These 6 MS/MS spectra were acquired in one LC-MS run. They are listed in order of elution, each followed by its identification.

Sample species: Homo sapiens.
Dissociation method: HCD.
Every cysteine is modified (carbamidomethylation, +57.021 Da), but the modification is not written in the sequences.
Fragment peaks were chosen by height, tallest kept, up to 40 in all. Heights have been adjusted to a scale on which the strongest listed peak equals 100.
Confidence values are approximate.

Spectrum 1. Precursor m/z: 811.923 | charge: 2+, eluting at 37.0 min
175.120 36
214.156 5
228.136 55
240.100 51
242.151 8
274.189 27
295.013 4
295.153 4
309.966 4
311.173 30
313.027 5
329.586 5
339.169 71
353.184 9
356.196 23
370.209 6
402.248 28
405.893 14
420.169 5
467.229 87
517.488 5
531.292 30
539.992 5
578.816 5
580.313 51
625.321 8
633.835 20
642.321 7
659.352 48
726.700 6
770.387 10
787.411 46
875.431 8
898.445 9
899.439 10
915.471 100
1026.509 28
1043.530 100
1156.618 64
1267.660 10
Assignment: [-17.0265]-QQVQLQQQQEQVR [firm, 99%]
Bonds covered: 11 of 12
Order taken from the database: Q1-Q2
Annotation:
  175.120 y1
  214.156 int. QL-CO
  228.136 int. QV
  240.100 b2
  242.151 int. QL
  274.189 y2
  311.173 a3
  339.169 b3
  356.196 int. QVQ
  370.209 int. QLQ
  402.248 y3
  467.229 b4
  531.292 y4
  578.816 y9^2
  580.313 b5
  633.835 y10-H2O^2
  642.321 y5-NH3
  659.352 y5
  770.387 y6-NH3
  787.411 y6
  898.445 y7-NH3
  915.471 y7
  1026.509 y8-NH3
  1043.530 y8
  1156.618 y9

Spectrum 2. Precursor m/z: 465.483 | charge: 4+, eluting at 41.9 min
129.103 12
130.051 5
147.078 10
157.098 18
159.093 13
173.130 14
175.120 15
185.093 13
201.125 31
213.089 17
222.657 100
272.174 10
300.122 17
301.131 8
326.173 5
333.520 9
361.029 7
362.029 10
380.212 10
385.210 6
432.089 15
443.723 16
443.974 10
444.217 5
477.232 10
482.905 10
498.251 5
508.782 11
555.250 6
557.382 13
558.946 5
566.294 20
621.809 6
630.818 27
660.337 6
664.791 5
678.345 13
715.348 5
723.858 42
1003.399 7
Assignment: SPDIWEDEKAEDLRR [firm, 99%]
Bonds covered: 10 of 14
Order taken from the database: E8-K9, A10-D12, L13-R14
Annotation:
  157.098 a2
  159.093 immonium W
  175.120 y1
  185.093 b2
  213.089 int. PD
  222.657 y3^2
  300.122 b3
  326.173 int. PDI
  380.212 y6^2
  443.723 y14^4
  443.974 y14^4 13C
  482.905 y11^3
  508.782 y8^2
  558.946 y13^3
  566.294 y9^2
  621.809 y10-H2O^2
  630.818 y10^2
  715.348 y11-NH3^2
  723.858 y11^2

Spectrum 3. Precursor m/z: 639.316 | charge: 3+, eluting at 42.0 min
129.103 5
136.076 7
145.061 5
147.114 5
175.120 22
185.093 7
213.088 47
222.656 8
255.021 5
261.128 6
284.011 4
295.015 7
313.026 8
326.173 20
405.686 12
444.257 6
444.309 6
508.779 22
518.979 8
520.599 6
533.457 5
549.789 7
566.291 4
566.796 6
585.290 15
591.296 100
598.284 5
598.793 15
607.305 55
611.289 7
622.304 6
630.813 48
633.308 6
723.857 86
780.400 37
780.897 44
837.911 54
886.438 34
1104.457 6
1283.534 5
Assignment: GSPDIWEDEKAEDLRR [firm, 99%]
Bonds covered: 10 of 15
Order taken from the database: G1-S2, K10-D13, L14-R15
Annotation:
  145.061 b2
  175.120 y1
  185.093 int. SP
  213.088 int. PD
  222.656 y3^2
  326.173 int. PDI
  444.257 y7^2
  444.309 y3
  508.779 y8^2
  566.291 y9^2
  566.796 y9^2 13C
  591.296 y14^3
  622.304 y10-NH3^2
  630.813 y10^2
  633.308 parent-H2O^3
  723.857 y11^2
  780.400 y12^2
  780.897 y12^2 13C
  837.911 y13^2
  886.438 y14^2

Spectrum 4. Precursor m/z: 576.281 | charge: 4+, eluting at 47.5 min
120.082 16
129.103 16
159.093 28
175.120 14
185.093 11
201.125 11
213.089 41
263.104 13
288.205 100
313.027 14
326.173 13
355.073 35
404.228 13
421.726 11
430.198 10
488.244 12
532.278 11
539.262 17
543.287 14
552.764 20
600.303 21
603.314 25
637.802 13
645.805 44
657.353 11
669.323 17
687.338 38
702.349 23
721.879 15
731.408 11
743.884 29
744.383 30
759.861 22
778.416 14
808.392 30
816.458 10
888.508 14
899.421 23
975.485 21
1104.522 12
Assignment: KDEGIGSPDIWEDEKAEDLR [firm, 99%]
Bonds covered: 14 of 19
Order taken from the database: K1-G4, D13-E14, E17-D18
Annotation:
  159.093 immonium W
  175.120 y1
  185.093 int. SP
  213.089 int. PD
  288.205 y2
  326.173 int. PDI
  421.726 y7-H2O^2
  430.198 b4
  488.244 y8^2
  532.278 y4
  539.262 y13^3
  543.287 b5
  552.764 y9^2
  600.303 b6
  603.314 y5
  645.805 y10^2
  669.323 b7-H2O
  687.338 b7
  702.349 y11^2
  731.408 y6
  759.861 y12^2
  808.392 y13^2
  899.421 b9
  975.485 y8
  1104.522 y9

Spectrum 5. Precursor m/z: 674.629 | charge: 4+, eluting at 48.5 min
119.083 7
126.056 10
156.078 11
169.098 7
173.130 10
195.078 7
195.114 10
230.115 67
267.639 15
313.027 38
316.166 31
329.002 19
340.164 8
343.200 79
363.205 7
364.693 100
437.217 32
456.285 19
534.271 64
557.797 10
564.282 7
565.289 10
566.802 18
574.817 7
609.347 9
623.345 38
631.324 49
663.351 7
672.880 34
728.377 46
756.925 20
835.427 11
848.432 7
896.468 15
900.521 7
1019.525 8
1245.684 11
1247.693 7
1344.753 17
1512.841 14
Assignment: TQLLPPPAPTHHPTVIVPAPPPPPSH [good, 90%]
Bonds covered: 10 of 25
Order taken from the database: T1-Q2, P5-V17, P18-A19, P24-S25
Annotation:
  156.078 y1
  169.098 int. PA
  195.114 int. PP
  230.115 b2
  267.639 y5^2
  316.166 y6^2
  340.164 y3
  343.200 b3
  363.205 int. PPPA
  364.693 y7^2
  437.217 y4
  456.285 b4
  534.271 y5
  631.324 y6
  728.377 y7
  896.468 y9
  900.521 b17^2

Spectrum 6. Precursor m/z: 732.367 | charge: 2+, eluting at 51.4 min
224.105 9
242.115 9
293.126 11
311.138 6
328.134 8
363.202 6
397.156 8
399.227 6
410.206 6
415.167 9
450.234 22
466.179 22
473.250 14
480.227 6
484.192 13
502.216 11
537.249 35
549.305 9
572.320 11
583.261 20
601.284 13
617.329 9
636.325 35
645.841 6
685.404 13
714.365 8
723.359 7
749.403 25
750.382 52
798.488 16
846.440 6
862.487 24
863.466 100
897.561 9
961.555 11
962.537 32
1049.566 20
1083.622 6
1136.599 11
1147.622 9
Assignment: [+42.0106]-MGPSSVINSVSTSR [firm, 99%]
Bonds covered: 10 of 13
Order taken from the database: N8-S9, T12-R14
Annotation:
  224.105 int. GPS-H2O
  242.115 int. GPS
  328.134 b3
  363.202 y3
  397.156 b4-H2O
  415.167 b4
  450.234 y4
  484.192 b5-H2O
  549.305 y5
  583.261 b6-H2O
  617.329 y12^2
  645.841 y13^2
  723.359 parent-H2O^2
  750.382 y7
  846.440 y8-NH3
  863.466 y8
  962.537 y9
  1049.566 y10
  1136.599 y11